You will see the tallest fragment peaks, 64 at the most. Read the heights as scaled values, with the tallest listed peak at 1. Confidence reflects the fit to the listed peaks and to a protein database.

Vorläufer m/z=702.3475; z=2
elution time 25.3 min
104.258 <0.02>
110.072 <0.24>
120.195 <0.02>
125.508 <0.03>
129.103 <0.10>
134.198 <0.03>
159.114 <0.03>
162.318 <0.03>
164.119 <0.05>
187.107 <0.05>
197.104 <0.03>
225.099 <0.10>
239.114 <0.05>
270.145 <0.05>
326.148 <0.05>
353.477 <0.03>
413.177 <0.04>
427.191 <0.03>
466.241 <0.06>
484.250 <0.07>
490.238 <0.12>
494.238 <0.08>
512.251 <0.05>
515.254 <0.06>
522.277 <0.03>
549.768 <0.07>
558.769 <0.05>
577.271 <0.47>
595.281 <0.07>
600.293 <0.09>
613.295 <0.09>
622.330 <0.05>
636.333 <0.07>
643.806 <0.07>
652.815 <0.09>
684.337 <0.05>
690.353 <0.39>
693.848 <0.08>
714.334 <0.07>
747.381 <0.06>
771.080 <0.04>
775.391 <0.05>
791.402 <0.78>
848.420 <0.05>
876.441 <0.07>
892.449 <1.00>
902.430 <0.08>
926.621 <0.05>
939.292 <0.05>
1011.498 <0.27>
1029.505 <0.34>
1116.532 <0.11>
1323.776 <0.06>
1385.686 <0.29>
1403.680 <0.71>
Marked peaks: y(6) = 490.238, y(7) +S = 577.271, y(8) +I = 690.353, y(9) +T = 791.402, y(10) +T = 892.449, y(11) +H = 1029.505, y(11)^2 = 515.254, y(12) +S = 1116.532, y(12)^2 = 558.769, y(14)^2 +ST = 652.815, b(2) +VS = 187.107, b(5) +TSH = 512.251, b(6) +T = 613.295, b(7) +T = 714.334, y(11)-H2O = 1011.498, y(12)-H2O^2 = 549.768, y(13)-H2O^2 = 600.293, y(14)-H2O^2 = 643.806, b(3)-H2O = 270.145, b(5)-H2O = 494.238, b(6)-H2O = 595.281, a(2) = 159.114, a(5) = 484.250, p = 1403.680, internal SH-CO = 197.104, internal SH = 225.099, internal HT = 239.114, internal TSH = 326.148, internal STSH = 413.177, internal TSHT = 427.191, immonium H = 110.072
Possible peptides: {"VSTSHTTISGGGSRG": "99%"}
Modifications: none
Elemental formula: C55H94N20O23
Monoisotopic mass: 1402.6801 Da
Matched intensity: 80%
Backbone bonds with an ion: 9 of 14
Protein: Keratin, type II cytoskeletal 1 (KRT1, P04264)
Position in protein: 505-519
Protein's organism: Homo sapiens
Measured neutral mass: 1402.680 Da

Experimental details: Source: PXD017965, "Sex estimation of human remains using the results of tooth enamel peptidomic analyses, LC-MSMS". Organism(s): Homo sapiens. Sample conditions: material: tooth enamel (archaeological remains). Prep note: protease digestion skipped. Instrument = Q Exactive.